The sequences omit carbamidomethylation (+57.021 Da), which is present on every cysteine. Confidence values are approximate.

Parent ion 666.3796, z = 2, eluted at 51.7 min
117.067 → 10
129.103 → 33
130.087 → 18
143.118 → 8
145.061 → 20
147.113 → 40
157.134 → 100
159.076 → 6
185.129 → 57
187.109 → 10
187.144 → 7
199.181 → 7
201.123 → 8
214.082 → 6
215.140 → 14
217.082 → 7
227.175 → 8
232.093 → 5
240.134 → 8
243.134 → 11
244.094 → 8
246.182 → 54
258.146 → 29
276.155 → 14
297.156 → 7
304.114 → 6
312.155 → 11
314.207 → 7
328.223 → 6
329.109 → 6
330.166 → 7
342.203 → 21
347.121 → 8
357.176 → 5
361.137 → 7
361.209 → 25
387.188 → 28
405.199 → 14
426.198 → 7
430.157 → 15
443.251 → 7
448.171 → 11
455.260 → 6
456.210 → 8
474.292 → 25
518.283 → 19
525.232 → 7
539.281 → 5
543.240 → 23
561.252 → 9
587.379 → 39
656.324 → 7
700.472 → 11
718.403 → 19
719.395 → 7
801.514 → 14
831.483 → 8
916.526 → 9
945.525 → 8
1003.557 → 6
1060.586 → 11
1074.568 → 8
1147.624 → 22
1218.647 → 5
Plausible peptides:
1. LASGSDTILLDVK	confident
PTMs: none
Precursor mass error: +7.7 ppm
Share of listed intensity explained: 63%
Protein match: thymidine phosphorylase (FUT82_12420, A0AAE6IV10)
Location: 189-201
Observed mass: 1330.745 Da
Assignments: y1-H2O at 129.103 | y1-NH3 at 130.087 | y1 at 147.113 | a2 at 157.134 | int AS at 159.076 | b2 at 185.129 | int TI-CO at 187.144 | int IL-CO at 199.181 | int SGS-H2O at 214.082 | int TI at 215.140 | int DT at 217.082 | int IL at 227.175 | int SGS at 232.093 | y2 at 246.182 | int SDT at 304.114 | int DTI-H2O at 312.155 | int TIL at 328.223 | int DTI at 330.166 | int LLD at 342.203 | int SGSD at 347.121 | int GSDT at 361.137 | y3 at 361.209 | int DTIL at 443.251 | y4 at 474.292 | y5 at 587.379 | y6 at 700.472 | y7 at 801.514 | y8 at 916.526 | y9 at 1003.557 | y10 at 1060.586 | y11 at 1147.624 | y12 at 1218.647
Another precursor seems to contribute: SGIENLSLIEEK/2 at m/z 666.36, with b2 at 145.061 | b3 at 258.146 | y2 at 276.155 | b4 at 387.188 | y3 at 405.199 | y4 at 518.283 | y6 at 718.403 | y7 at 831.483 | y8 at 945.525 | y9 at 1074.568

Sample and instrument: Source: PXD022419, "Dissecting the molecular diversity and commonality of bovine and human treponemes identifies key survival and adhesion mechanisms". Experimental condition: material: cell pellet. Digested with trypsin. The experiment used Q Exactive as its mass spectrometer.